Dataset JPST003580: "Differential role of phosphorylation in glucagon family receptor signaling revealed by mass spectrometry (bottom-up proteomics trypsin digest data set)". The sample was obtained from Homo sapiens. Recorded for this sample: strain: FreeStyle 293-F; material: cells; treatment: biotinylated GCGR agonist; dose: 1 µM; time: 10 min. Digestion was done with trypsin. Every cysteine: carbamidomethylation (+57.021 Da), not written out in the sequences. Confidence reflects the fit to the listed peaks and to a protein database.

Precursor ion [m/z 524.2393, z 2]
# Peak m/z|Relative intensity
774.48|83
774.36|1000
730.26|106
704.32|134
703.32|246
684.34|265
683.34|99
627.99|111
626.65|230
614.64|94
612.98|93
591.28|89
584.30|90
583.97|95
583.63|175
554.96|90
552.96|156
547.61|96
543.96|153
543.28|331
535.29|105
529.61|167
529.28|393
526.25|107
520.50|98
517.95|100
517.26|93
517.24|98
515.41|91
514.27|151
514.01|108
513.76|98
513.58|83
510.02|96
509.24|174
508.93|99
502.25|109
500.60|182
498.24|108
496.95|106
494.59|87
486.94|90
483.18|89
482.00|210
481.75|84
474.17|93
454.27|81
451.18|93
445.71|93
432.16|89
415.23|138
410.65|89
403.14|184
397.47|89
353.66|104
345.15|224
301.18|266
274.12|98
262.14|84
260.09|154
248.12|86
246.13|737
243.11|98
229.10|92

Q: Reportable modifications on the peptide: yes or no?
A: Modifications to report: none.

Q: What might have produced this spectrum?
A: CIACQNPGK, 0.99

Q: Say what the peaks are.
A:
  246.13 a2
  274.12 b2
  301.18 y3
  345.15 b3
  403.14 int. CQN
  415.23 y4
  474.17 int. ACQN
  526.25 y5-NH3
  543.28 y5
  703.32 y6
  730.26 b6-NH3
  774.36 y7